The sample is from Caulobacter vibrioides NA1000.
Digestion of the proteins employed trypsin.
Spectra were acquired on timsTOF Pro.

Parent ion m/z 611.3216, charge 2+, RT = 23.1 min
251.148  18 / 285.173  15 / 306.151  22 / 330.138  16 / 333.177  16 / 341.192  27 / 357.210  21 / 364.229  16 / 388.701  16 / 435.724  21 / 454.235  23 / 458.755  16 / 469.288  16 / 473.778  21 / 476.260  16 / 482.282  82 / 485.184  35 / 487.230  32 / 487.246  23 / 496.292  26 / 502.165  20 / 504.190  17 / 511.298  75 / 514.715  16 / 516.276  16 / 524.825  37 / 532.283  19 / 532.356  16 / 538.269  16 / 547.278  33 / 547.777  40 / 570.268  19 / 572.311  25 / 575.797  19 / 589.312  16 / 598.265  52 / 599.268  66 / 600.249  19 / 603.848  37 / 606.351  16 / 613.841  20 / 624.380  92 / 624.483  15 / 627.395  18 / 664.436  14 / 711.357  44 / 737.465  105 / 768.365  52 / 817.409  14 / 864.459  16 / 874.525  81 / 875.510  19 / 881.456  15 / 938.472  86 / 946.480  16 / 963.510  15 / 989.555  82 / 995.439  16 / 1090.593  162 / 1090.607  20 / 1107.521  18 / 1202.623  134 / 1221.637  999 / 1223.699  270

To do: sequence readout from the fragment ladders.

A neutral mass of 1220.629 Da follows from the precursor at m/z 611.3216 with charge 2+.

Start at 19.018 (water plus a proton) and follow the y series from the C-terminus:
y ion 341.192: +322.174 = a gap, left open
y ion 511.298: +170.106 = a gap that may be A + V, or G + L/I (this step gives no order)
y ion 624.380: +113.082 = L/I
y ion 737.465: +113.085 = L/I
y ion 874.525: +137.060 = H
y ion 989.555: +115.030 = D
y ion 1090.607: +101.052 = T
MH+ exceeds the last y ion by 131.03, corresponding to M

b ladder, starting at 1.007 for a proton, read from the N-terminus:
b ion 485.184: +484.177 = a gap, left open
b ion 598.265: +113.081 = L/I
b ion 711.357: +113.092 = L/I
b ion 768.365: +57.008 = G
b ion 881.456: +113.091 = L/I
b ion 938.472: +57.016 = G
Remaining mass between the last b ion and MH+ - H2O: 265.15 = a gap that may be H + K (this step gives no order)

Result: MTDHLLGLG[265.15 Da], incomplete where a mass is shown. Mass does not tell L from I, so L stands for either.

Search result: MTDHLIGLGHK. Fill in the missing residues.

HK weighs 265.154, for the gap of 265.15.
Peptide mass: 1220.634 Da (calculated).

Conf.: firm, 99%
Fragment assignments: y(3) at 341.192, b(4) at 485.184, y(5) at 511.298, b(10)++ at 538.269, a(5) at 570.268, b(5) at 598.265, y(6) at 624.380, b(6) at 711.357, y(7) at 737.465, b(7) at 768.365, y(8) at 874.525, b(8) at 881.456, b(9) at 938.472, y(9) at 989.555, y(10) at 1090.607, parent at 1221.637